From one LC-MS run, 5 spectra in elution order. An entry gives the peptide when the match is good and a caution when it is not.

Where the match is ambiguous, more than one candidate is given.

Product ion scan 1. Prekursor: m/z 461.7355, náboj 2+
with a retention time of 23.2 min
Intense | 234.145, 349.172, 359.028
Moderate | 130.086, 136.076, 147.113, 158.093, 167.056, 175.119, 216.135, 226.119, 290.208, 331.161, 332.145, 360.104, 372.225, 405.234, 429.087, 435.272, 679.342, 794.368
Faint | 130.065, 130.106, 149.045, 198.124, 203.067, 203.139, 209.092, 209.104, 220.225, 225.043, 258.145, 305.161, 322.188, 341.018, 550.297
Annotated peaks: 175.119 (y1 +R); 322.188 (y2 +F); 435.272 (y3 +L); 550.297 (y4 +D); 679.342 (y5 +E); 794.368 (y6 +D); 158.093 (y1-NH3); 305.161 (y2-NH3); 226.119 (b2-H2O); 216.135 (a2)
Rank 1: KDEDLFR (confidence 98%)
Calculated mass: 921.4556 Da; Error: +0.9 ppm; Cleavages seen: 6 of 6; Species: Equus caballus; Measured neutral mass: 921.456 Da; Order not fixed by the main ion series: none

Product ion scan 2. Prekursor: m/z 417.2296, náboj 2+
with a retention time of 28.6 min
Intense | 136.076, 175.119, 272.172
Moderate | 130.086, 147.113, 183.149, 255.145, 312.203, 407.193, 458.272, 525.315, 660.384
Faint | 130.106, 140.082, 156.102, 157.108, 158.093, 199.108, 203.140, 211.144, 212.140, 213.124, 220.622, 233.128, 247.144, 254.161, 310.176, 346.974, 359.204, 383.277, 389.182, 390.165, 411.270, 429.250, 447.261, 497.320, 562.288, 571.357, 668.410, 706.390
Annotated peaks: none made
Rank 1: no confident match
Measured neutral mass: 832.445 Da

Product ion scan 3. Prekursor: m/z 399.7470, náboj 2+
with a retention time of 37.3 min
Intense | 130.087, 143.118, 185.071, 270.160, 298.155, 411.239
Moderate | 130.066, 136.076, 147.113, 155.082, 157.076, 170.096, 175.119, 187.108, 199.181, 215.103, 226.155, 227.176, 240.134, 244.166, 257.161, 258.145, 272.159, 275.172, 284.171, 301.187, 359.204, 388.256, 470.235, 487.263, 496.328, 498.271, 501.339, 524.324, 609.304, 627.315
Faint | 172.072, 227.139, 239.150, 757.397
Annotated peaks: 147.113 (y1 +K); 275.172 (y3 +AG); 388.256 (y4 +L); 257.161 (b3 +KGA); 411.239 (b5 +PG); 524.324 (b6 +L); 130.087 (y1-NH3); 187.108 (y2-NH3); 258.145 (y3-NH3); 239.150 (b3-H2O); 240.134 (b3-NH3); 496.328 (a6)
Rank 1: KGAPGLAGK (confidence 40%)
Measured neutral mass: 797.479 Da

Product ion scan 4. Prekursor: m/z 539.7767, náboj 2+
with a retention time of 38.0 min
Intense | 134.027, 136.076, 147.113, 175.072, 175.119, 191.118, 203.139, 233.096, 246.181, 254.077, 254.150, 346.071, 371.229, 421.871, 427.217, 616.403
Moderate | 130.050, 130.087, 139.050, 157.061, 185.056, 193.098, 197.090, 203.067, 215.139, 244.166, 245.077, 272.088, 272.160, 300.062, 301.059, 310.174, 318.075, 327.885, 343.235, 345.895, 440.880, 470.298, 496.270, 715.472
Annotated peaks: none made
Rank 1: no reliable match
Measured neutral mass: 1077.539 Da

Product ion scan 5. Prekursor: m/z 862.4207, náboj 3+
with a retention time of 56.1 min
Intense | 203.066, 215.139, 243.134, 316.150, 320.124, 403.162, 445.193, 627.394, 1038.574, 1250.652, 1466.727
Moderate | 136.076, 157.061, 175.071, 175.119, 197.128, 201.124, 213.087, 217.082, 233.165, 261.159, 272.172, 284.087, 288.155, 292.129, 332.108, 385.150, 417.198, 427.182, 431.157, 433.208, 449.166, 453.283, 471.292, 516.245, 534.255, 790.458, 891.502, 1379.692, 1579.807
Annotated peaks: none made
Rank 1: unknown
Measured neutral mass: 2584.240 Da
Part of the spectrum fits: SDIEIENGFISEPDFTYPLNKR, charge 3, m/z 862.09; its peaks: 175.119 (y1); 203.066 (b2); 316.150 (b3); 445.193 (b4); 627.394 (y5); 790.458 (y6); 891.502 (y7); 1038.574 (y8); 1250.652 (y10); 1379.692 (y11); 1466.727 (y12); 1579.807 (y13)

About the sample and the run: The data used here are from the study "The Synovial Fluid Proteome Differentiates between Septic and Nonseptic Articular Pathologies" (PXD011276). Sample: Equus caballus. Synovial fluid treated with hyaluronidase, low-abundance proteins enriched with ProteoMiner beads, on-bead trypsin digestion with RapiGest; nano-LC C18 2 h gradient, Q Exactive HF positive DDA top12 HCD; Progenesis QI label-free quantification. Recorded for this sample: material: synovial fluid; health: healthy; collection: post mortem, abattoir; extract: ProteoMiner low-abundance protein enrichment, on-bead tryptic digest. The digest was prepared with trypsin.